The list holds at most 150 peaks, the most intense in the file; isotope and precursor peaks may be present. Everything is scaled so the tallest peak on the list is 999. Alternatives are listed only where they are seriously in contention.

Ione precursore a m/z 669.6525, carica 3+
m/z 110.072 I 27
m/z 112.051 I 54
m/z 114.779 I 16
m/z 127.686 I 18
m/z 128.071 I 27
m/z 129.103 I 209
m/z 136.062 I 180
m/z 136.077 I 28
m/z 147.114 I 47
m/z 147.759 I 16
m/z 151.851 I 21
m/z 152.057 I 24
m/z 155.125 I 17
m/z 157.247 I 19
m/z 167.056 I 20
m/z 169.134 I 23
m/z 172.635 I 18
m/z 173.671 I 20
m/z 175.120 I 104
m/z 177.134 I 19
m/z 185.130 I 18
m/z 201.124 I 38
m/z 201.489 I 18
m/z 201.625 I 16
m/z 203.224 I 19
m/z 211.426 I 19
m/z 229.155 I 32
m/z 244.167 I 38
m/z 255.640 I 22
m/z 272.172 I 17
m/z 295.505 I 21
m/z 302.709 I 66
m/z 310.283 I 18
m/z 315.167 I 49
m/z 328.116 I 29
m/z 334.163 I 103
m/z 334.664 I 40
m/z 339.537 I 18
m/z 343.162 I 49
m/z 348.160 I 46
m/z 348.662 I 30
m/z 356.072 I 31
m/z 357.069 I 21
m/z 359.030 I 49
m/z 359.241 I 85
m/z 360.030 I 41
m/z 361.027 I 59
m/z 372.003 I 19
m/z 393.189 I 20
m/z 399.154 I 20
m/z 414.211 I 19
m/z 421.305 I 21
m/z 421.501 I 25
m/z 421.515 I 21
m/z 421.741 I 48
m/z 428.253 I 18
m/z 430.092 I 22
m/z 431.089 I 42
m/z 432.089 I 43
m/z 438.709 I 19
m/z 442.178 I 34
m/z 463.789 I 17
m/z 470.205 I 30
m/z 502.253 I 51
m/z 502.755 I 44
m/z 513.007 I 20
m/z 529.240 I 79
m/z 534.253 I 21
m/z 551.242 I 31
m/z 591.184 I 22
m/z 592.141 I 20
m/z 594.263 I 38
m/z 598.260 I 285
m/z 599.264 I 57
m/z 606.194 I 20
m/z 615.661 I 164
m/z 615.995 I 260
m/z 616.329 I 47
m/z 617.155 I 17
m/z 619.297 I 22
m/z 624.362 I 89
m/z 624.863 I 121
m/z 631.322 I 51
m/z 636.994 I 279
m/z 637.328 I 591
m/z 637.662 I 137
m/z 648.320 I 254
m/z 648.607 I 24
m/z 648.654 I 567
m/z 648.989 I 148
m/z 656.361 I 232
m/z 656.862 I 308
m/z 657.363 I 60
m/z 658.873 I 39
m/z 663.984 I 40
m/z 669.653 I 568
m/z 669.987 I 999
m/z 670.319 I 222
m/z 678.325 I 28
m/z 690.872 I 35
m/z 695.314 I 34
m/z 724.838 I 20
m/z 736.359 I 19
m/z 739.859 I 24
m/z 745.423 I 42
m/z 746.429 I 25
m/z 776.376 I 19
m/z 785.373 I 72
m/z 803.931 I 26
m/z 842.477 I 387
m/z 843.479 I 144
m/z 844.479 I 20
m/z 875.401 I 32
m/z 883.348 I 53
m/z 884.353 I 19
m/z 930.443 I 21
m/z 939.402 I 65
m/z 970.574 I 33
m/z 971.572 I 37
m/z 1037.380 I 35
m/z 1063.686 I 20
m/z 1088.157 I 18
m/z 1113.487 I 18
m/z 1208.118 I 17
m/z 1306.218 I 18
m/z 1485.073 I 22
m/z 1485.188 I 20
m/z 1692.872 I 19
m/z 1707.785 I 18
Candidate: REQDS[Phospho]PPM[Oxidation]KPSALDAIR
Match confidence: near certain
Modifications: phosphorylation on S5 and oxidation on M8
Molecular formula: C80H136N25O31PS
Theoretical neutral mass: 2005.9292 Da
Precursor error: +3.2 ppm
Explained intensity: 66%
Order not fixed by the main ion series: R1-Q3, P6-M8, S11-D14, A15-I16
Matched peaks:
* 175.120 = y1
* 359.241 = y3
* 745.423 = y7
* 842.477 = y8
* 421.741 = y8++
* 970.574 = y9
* 656.361 = y12++
* 739.859 = y13++
* 414.211 = b3
* 529.240 = b4
* 1037.380 = b8
* 624.362 = y12-CH4SO++
* 690.872 = y13-H3PO4++
* 598.260 = b5-H3PO4
* 695.314 = b6-H3PO4
* 348.160 = b6-H3PO4++
* 939.402 = b8-H3PO4
* 470.205 = b8-H3PO4++
* 534.253 = b9-H3PO4++
* 636.994 = precursor-H3PO4+++
* 648.320 = precursor-CH4SO+++
* 663.984 = precursor-NH3+++
* 669.653 = precursor+++
* 348.662 = b6-H3PO4++ isotope
* 599.264 = b5-H3PO4 isotope
* 624.863 = y12-CH4SO++ isotope
* 637.328 = precursor-H3PO4+++ isotope
* 637.662 = precursor-H3PO4+++ 2nd isotope
* 648.654 = precursor-CH4SO+++ isotope
* 648.989 = precursor-CH4SO+++ 2nd isotope
* 656.862 = y12++ isotope
* 657.363 = y12++ 2nd isotope
* 669.987 = precursor+++ isotope
* 670.319 = precursor+++ 2nd isotope
* 746.429 = y7 isotope
* 843.479 = y8 isotope
* 844.479 = y8 2nd isotope
* 971.572 = y9 isotope

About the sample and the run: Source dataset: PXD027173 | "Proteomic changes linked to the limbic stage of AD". The sample analysed here came from Homo sapiens. Experimental condition: material: brain tissue, perirhinal cortex; clinical group: Alzheimer's disease (Braak stage III-IV); extract: Fe(III)-IMAC phosphopeptide enrichment. Digestion enzyme: trypsin. Fragment spectra were generated by HCD and measured on Q Exactive HF.